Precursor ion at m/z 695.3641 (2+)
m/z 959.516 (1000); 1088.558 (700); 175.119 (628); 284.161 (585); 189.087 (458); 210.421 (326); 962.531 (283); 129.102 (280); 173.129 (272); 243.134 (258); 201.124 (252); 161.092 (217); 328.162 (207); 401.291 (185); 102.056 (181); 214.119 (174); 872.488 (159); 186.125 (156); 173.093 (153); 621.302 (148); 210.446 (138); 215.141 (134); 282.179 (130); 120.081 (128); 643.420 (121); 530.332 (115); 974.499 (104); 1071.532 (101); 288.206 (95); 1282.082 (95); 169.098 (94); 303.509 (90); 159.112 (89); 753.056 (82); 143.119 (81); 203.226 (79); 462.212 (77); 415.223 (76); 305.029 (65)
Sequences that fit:
* TSLESNDIELIR | 0.99
Formula: C58H100N16O23; Backbone bonds with an ion: 9 of 11; Protein match: Uncharacterized protein YddK (yddK, P96648); Protein positions: 36-47; Precursor neutral mass: 1388.714 Da; Residues the ladder does not order: T1-S2, N6-D7
Matched peaks: 175.119 = y1 | 288.206 = y2 | 401.291 = y3 | 530.332 = y4 | 643.420 = y5 | 872.488 = y7 | 959.516 = y8 | 1088.558 = y9 | 189.087 = b2 | 1071.532 = y9-NH3 | 284.161 = b3-H2O | 161.092 = a2 | 173.129 = int. SL-CO | 201.124 = int. SL | 215.141 = int. LE-CO | 243.134 = int. LE | 102.056 = immonium E

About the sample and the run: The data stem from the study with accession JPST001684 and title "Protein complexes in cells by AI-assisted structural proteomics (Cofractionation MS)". Sample organism: Bacillus subtilis subsp. subtilis str. 168. Sample details: strain: 168. The digestion used trypsin. The peptides were measured on Q Exactive.